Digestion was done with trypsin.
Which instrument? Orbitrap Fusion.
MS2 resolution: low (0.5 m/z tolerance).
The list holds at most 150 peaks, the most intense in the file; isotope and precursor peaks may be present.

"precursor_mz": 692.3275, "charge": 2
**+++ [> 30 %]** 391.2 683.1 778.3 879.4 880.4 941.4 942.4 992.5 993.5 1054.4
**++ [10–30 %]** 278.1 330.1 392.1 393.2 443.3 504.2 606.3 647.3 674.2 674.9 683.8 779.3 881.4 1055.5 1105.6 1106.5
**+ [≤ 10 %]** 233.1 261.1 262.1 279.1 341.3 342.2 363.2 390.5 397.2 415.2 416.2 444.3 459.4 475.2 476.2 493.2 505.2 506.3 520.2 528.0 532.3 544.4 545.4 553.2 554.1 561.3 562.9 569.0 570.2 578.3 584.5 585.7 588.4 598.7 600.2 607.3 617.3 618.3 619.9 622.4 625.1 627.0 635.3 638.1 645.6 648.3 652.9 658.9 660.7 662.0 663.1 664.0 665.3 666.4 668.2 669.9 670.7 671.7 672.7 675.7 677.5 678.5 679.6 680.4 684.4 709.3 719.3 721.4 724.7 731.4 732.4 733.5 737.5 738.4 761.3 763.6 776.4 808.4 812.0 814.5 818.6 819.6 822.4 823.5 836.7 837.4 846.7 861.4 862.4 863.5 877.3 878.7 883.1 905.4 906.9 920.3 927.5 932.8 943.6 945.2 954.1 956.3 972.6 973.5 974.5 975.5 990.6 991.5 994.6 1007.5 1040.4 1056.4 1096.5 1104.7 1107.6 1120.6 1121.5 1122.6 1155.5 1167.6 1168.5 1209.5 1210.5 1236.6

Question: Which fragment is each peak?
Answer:
m/z 532.3: y4
m/z 647.3: y5
m/z 778.3: y6
m/z 941.4: y7
m/z 1054.4: y8
m/z 1167.6: y9
m/z 584.5: y9++
m/z 330.1: b3
m/z 443.3: b4
m/z 606.3: b5
m/z 1096.5: b9
m/z 1209.5: b10
m/z 761.3: y6-NH3
m/z 719.3: b6-H2O
m/z 415.2: a4
m/z 683.1: prec-H2O++
m/z 444.3: b4 13C
m/z 648.3: y5 13C
m/z 779.3: y6 13C
m/z 942.4: y7 13C
m/z 1055.5: y8 13C
m/z 1168.5: y9 13C
m/z 1210.5: b10 13C

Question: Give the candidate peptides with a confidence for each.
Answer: TDIIYMDDEIR, very strong, 99%